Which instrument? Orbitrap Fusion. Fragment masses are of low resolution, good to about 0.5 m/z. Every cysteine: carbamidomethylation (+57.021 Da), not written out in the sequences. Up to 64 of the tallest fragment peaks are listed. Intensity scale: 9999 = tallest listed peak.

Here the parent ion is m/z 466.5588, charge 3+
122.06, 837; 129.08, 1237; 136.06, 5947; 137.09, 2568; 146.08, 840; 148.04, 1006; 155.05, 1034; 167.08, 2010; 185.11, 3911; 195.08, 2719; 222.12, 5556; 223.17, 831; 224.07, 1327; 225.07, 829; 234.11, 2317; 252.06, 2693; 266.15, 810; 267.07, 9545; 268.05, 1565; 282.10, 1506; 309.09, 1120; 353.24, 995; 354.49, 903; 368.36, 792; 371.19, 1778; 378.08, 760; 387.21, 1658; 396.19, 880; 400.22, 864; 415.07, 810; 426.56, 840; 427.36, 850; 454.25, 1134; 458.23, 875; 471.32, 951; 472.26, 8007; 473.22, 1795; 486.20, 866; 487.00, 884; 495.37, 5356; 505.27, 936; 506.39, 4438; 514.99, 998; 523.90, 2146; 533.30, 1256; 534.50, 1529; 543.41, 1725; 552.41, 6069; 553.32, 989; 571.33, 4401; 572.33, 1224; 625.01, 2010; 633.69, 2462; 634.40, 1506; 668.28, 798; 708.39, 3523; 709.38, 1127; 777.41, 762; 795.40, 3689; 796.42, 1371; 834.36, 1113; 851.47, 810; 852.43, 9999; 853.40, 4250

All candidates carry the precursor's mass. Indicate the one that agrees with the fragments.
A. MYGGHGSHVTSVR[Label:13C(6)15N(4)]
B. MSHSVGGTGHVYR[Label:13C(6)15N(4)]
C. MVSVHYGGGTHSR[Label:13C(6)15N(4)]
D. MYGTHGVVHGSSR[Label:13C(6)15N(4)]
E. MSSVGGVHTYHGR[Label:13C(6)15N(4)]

A, namely MYGGHGSHVTSVR[Label:13C(6)15N(4)].

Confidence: 0.99
Fragment ions:
| m/z | ion |
|---|---|
| 185.11 | y1 |
| 371.19 | y3 |
| 472.26 | y4 |
| 571.33 | y5 |
| 708.39 | y6 |
| 795.40 | y7 |
| 852.43 | y8 |
| 495.37 | y9(2+) |
| 523.90 | y10(2+) |
| 552.41 | y11(2+) |
| 167.08 | y1-H2O |
| 353.24 | y3-H2O |
| 454.25 | y4-H2O |
| 777.41 | y7-H2O |
| 267.07 | a2 |
| 266.15 | y2-H2O or y7(3+) |
| 136.06 | imm(Y) |
| 473.22 | y4 isotope |
| 572.33 | y5 isotope |
| 709.38 | y6 isotope |
| 796.42 | y7 isotope |
| 853.40 | y8 isotope |